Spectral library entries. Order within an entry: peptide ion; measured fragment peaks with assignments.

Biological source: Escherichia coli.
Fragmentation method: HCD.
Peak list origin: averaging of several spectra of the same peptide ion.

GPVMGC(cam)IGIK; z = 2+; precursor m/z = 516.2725
72.081   35 immonium V
84.045   8
84.081   8 immonium K-NH3
86.097   47 immonium L/I
102.055   13
110.072   10
120.081   8
124.640   8
124.646   6
124.654   11
124.662   9
124.668   14
124.678   9
124.687   16
124.697   7
127.087   78 a2
129.066   8
129.102   12 y1-H2O
130.086   7 y1-NH3
147.113   16 y1
155.081   100 b2
157.133   46
169.133   14
175.119   11
185.128   16
226.155   15 a3
254.150   27 b3
258.124   6
305.181   14
317.218   13 y3
363.187   8
558.380   10
559.381   17
560.384   20
647.354   15 y6
648.357   22
778.393   11 y7
779.397   26
848.414   6
878.466   8
Estimated confidence: very high

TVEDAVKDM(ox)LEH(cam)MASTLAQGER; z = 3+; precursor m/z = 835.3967
173.128   100 a2
175.119   16 y1
201.086   13
201.123   43 b2
316.113   10 int. EDA
348.155   10
445.193   8 b4
498.216   14 b5-H2O
516.231   15 b5
560.278   12 y5
629.303   18 y11 2+
662.310   11
720.343   22
725.015   8
731.428   9
750.362   8 y13 2+
762.027   8
768.031   22
774.409   9 y7
785.860   8
801.054   9
815.886   12
828.730   10
844.510   11
861.439   27 y8
880.405   26
932.479   44 y9
943.581   8
944.450   46
993.990   23
1029.504   21
1063.518   31 y10
1087.020   26
1142.539   9
1151.542   60
1159.656   16
1257.602   9 y11
1322.711   9
1386.649   7 y12
1413.695   7
Estimated confidence: high